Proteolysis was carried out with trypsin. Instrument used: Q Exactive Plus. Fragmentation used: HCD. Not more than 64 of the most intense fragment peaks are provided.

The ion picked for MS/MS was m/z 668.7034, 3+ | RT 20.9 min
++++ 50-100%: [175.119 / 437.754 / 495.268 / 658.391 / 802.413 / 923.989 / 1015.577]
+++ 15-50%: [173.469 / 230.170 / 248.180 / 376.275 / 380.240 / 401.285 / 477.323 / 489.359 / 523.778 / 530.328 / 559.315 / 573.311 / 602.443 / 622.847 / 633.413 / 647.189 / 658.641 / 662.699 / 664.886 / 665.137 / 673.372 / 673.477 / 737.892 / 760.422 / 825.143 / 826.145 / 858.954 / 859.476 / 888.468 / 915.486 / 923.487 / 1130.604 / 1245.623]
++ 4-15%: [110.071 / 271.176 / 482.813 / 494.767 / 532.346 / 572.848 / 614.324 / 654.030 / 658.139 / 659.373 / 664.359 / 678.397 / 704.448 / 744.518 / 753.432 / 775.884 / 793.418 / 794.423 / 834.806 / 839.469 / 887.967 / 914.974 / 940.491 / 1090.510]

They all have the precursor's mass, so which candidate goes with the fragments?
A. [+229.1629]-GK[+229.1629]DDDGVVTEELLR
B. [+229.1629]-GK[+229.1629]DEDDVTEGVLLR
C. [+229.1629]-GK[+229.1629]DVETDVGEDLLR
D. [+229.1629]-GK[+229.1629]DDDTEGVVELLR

Chosen: A ([+229.1629]-GK[+229.1629]DDDGVVTEELLR). Matched b and y ions per candidate: 18 for A, 8 for B, 8 for C and 14 for D.

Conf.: near certain
Peak labels:
y1 175.119
y3 401.285
y4 530.328
y5 659.373
y6 760.422
y9 1015.577
y10 1130.604
y11 1245.623
b3++ 380.240
b4++ 437.754
b5++ 495.268
b6++ 523.778
b7++ 573.311
b8++ 622.847
b9++ 673.372
b10++ 737.892
b11++ 802.413
b12++ 858.954
y2-NH3 271.176
b9-H2O++ 664.359
precursor-H2O+++ 662.699
cleaved tag 230.170